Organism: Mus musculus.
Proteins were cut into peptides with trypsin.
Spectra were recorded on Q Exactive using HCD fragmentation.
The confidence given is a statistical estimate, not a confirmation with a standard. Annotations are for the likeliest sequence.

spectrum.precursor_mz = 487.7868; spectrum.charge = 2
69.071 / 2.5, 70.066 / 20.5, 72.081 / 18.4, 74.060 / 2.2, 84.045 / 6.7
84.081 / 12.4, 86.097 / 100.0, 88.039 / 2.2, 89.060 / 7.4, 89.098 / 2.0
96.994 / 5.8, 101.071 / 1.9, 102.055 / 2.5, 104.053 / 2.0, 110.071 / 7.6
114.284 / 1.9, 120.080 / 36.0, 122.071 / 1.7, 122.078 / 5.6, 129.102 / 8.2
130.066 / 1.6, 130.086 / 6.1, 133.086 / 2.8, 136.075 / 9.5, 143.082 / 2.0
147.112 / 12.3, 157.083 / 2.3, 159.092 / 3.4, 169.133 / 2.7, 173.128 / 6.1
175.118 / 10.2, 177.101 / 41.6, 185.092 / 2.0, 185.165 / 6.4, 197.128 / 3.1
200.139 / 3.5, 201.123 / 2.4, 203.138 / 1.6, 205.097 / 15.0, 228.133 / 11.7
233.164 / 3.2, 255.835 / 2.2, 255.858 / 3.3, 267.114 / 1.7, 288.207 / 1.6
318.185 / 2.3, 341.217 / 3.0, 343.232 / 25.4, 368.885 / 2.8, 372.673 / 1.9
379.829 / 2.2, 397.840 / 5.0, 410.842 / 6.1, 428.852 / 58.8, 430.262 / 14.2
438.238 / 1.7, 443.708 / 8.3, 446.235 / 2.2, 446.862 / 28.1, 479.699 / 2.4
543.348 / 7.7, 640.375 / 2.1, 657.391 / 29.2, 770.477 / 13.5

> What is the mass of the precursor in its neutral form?
973.559 Da, found by subtracting 1.00728 from the m/z and multiplying the difference by 2.

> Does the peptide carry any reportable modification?
Negative.

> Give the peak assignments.
147.112 y1; 343.232 y3; 430.262 y4; 543.348 y5; 657.391 y6; 770.477 y7; 205.097 b2; 318.185 b3; 129.102 y1-H2O; 130.086 y1-NH3; 177.101 a2; 169.133 PV-CO internal; 173.128 IS-CO internal; 185.092 SP internal; 197.128 PV internal; 200.139 IN-CO internal; 201.123 IS internal; 228.133 IN internal; 341.217 INI internal; 70.066 imm. P; 72.081 imm. V; 84.081 imm. K-NH3; 86.097 imm. L/I; 120.080 imm. F

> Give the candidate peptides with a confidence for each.
1. GFINISPVK [99%]